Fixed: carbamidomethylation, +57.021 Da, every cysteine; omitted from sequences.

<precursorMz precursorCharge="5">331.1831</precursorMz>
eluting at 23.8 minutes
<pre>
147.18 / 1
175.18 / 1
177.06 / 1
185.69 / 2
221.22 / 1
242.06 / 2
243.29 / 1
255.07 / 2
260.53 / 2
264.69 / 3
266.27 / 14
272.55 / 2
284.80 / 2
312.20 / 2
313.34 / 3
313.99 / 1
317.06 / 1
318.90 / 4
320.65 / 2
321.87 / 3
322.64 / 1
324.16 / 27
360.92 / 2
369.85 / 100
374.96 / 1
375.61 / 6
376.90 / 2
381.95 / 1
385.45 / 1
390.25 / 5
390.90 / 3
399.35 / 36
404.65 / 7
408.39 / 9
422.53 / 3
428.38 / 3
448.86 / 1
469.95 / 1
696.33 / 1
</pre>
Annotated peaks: y6^2 or y10-18^3 at 369.85, b8-18^2 at 399.35, b8^2 at 408.39, y11^3 at 404.65, y10^3 at 375.61, y12^3 at 428.38, b5^2 at 264.69, b2 at 242.06, b3^2 at 185.69
Rank 1: KIQASGETVGLHHFK, 98%
Modified residues: none; Calculated monoisotopic mass: 1650.8842 Da; Mass error: -3.1 ppm; Share of listed intensity explained: 64%

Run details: The analysed material came from Arabidopsis thaliana. Conditions of this sample: material: recombinant phototropin2 protein; genotype: wild type Phot2. The enzyme used for digestion was trypsin. Acquired on LTQ Orbitrap with CID. Fragment masses are of low resolution, good to about 0.5 m/z.